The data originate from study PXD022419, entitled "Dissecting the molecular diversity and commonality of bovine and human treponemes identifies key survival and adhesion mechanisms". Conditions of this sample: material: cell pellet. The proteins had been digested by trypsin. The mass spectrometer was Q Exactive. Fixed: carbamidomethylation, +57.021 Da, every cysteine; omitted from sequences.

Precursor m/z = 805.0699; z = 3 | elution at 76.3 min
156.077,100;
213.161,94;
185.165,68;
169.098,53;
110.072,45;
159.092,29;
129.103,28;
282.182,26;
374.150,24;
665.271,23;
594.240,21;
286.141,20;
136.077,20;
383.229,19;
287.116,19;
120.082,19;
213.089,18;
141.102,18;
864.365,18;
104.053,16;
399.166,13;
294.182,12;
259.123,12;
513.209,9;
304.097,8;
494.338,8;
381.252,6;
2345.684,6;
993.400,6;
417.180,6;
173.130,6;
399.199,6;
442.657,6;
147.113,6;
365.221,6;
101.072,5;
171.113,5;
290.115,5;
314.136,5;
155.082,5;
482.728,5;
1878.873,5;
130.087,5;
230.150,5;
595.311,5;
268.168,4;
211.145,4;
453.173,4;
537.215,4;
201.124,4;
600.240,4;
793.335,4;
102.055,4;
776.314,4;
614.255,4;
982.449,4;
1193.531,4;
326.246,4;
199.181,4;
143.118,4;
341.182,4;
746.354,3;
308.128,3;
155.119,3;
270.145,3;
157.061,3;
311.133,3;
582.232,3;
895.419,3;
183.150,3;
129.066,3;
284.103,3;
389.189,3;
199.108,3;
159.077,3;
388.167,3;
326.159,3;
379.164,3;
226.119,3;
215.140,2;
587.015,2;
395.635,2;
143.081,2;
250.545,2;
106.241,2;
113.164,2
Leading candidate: VLIPAITPDWNSLEAQAGYSMH
Confidence in the match: confident, 99%
PTMs: none | Theoretical neutral mass: 2412.1784 Da | Mass error: +3.9 ppm | Explained intensity: 75% | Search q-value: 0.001 | From protein: NAD(P)-dependent alcohol dehydrogenase (adh, A0A0B7H1Q9) | Measured neutral mass: 2412.188 Da | Cleavage: one end was not made by the enzyme
Annotated peaks: 156.077 y(1) | 287.116 y(2) | 374.150 y(3) | 537.215 y(4) | 594.240 y(5) | 665.271 y(6) | 793.335 y(7) | 864.365 y(8) | 993.400 y(9) | 1193.531 y(11) | 213.161 b(2) | 326.246 b(3) | 494.338 b(5) | 776.314 y(7)-NH3 | 388.167 y(7)-H2O++ | 185.165 a(2) | 129.066 internal-AG | 141.102 internal-PA-CO | 169.098 internal-PA | 171.113 internal-TP-CO | 173.130 internal-SL-CO | 183.150 internal-IP-CO | 199.108 internal-TP | 201.124 internal-SL | 211.145 internal-IP | 213.089 internal-PD | 215.140 internal-IT | 282.182 internal-IPA | 290.115 internal-GYS-H2O | 308.128 internal-GYS | 314.136 internal-TPD | 379.164 internal-AGYS | 383.229 internal-PAIT | 399.166 internal-PDW | 513.209 internal-PDWN | 595.311 internal-PAITPD | 600.240 internal-PDWNS | 101.072 Imm-Q | 102.055 Imm-E | 104.053 Imm-M | 110.072 Imm-H | 136.077 Imm-Y | 159.092 Imm-W